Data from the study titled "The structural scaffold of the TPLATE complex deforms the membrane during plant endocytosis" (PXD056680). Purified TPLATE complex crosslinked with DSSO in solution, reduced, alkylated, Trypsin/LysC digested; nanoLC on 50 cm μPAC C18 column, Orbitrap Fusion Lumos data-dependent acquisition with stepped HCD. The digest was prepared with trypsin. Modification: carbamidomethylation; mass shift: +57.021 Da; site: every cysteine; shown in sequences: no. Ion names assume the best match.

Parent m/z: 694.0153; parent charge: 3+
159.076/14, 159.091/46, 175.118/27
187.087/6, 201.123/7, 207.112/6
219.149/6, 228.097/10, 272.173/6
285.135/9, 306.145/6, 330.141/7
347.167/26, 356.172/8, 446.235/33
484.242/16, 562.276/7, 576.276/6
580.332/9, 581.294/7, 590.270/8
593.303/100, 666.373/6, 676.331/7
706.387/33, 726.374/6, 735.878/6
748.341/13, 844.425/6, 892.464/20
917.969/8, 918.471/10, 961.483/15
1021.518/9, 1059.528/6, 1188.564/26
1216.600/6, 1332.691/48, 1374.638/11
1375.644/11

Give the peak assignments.
- y1 +R, 175.118
- y3 +GD, 347.167
- y4 +V, 446.235
- y5 +F, 593.303
- y6 +I, 706.387
- y7 +W, 892.464
- y8 +E, 1021.518
- y11 +PTL, 1332.691
- y14 2+ +AFH, 844.425
- y15 2+ +F, 917.969
- y16 2+ +S, 961.483
- b2 +AS, 159.076
- b7, 748.341
- b10 +PTL, 1059.528
- b11 +E, 1188.564
- b12 +W, 1374.638
- y3-NH3, 330.141
- y5-NH3, 576.276
- y12-H2O 2+, 726.374
- b3-H2O, 228.097
- FH internal, 285.135
- SFA internal, 306.145
- AFH internal, 356.172
- imm(W), 159.091
- y15 2+ isotope, 918.471
- b12 isotope, 1375.644

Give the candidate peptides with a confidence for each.
ASSFAFHPTLEWIFVGDR, high